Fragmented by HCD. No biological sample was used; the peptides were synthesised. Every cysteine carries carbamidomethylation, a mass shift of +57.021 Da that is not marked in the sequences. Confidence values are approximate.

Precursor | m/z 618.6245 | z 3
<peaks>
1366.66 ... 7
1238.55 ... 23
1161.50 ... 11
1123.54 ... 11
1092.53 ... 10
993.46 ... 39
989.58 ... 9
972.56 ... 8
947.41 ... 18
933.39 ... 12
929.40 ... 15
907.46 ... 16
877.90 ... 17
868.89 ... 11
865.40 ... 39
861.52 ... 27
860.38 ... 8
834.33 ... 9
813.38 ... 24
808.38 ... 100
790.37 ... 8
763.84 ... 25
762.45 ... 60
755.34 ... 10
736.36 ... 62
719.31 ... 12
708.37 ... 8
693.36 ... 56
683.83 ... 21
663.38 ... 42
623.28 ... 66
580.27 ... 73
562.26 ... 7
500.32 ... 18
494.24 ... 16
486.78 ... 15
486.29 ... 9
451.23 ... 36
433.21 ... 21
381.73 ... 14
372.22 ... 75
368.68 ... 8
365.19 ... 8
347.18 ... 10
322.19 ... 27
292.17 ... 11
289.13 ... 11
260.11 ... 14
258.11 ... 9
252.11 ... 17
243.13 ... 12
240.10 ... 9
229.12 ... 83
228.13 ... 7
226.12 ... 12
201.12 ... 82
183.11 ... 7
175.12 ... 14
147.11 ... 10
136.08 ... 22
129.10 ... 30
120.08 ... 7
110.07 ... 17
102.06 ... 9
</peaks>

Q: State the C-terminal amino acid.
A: R, that is, arginine.

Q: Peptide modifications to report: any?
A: Nope.

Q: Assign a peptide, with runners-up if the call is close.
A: VEVCKDESVDLEEFR, 99%

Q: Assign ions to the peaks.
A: 102.06 imm. E, 120.08 imm. F, 175.12 y_1, 201.12 a_2, 226.12 y_3^2, 229.12 b_2, 243.13 internal-LE, 260.11 internal-VC, 289.13 internal-CK, 322.19 y_2, 347.18 y_5^2, 451.23 y_3, 562.26 y_9^2, 580.27 y_4, 683.83 y_11^2, 693.36 y_5, 763.84 y_12^2, 790.37 y_6-H2O, 808.38 y_6, 813.38 y_13^2, 860.38 b_7, 868.89 y_14-H2O^2, 877.90 y_14^2, 907.46 y_7, 929.40 b_8-H2O, 947.41 b_8, 1123.54 y_9, 1161.50 b_10, 1238.55 y_10, 1366.66 y_11
Likely also present: HNLEELEQVVYKPQK, 3+, precursor 618.66. Ions: 147.11 y_1, 252.11 b_2, 365.19 b_3, 372.22 y_3, 494.24 b_4, 500.32 y_4, 623.28 b_5, 663.38 y_5, 736.36 b_6, 762.45 y_6, 861.52 y_7, 865.40 b_7, 989.58 y_8, 993.46 b_8, 1092.53 b_9